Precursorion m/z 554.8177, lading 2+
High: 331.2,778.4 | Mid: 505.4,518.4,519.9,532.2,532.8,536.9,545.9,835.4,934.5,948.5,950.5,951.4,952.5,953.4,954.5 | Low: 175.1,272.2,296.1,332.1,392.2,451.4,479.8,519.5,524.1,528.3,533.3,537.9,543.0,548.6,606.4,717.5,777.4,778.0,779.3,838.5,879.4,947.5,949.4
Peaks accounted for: 175.1 y1; 331.2 y3; 392.2 b1; 505.4 b2; 545.9 prec-H2O++; 606.4 b3; 717.5 y7; 778.4 b5; 779.3 b5 isotope; 835.4 b6; 934.5 b7
Proposed peptide: (tmtpro)-SITGDGVR (99%)
Modified residues: a TMTpro tag on the N-terminus
Molecular formula: C40[13C]7H82N12[15N]2O16
Calculated mass: 1107.6209 Da
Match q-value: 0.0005
Source protein: Protein containing aminopeptidase domain (KY5_0152c, A0A291Q0F9)
Protein positions: 21-28
Stretches of unproven order: G4-D5

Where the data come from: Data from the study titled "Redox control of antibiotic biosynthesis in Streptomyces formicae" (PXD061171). The biological source of the sample is Streptomyces formicae. Conditions of this sample: material: whole-cell biomass; medium: SFM agar; time: 5 days growth. Proteolysis was carried out with trypsin. Tandem mass spectra were obtained on Orbitrap Eclipse by means of CID fragmentation. Fragment masses are of low resolution, good to about 0.5 m/z.